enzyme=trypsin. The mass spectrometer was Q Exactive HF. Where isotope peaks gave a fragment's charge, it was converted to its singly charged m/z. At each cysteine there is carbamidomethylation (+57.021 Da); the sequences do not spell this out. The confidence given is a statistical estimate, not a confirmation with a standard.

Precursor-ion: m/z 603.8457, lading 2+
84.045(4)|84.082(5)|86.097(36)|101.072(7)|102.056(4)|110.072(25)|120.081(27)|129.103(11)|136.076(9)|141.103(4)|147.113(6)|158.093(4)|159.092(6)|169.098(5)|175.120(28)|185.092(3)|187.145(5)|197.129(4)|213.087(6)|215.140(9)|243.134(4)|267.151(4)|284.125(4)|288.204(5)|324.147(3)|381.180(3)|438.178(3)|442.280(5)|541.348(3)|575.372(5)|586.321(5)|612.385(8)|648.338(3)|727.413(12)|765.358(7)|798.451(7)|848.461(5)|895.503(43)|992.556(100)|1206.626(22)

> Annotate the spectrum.
  175.120 y1 +R
  442.280 y4 +APV
  541.348 y5 +V
  612.385 y6 +A
  727.413 y7 +D
  798.451 y8 +A
  895.503 y9 +P
  992.556 y10 +P
  215.140 b2 +LT
  158.093 y1-17
  197.129 b2-18
  648.338 b7-18
  187.145 a2
  141.103 int PA-28
  169.098 int PA
  284.125 int PAD
  381.180 int PPAD
  86.097 Imm-L/I

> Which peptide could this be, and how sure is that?
LTPPADAVAPVR
How sure: 0.99
Competing matches: none in contention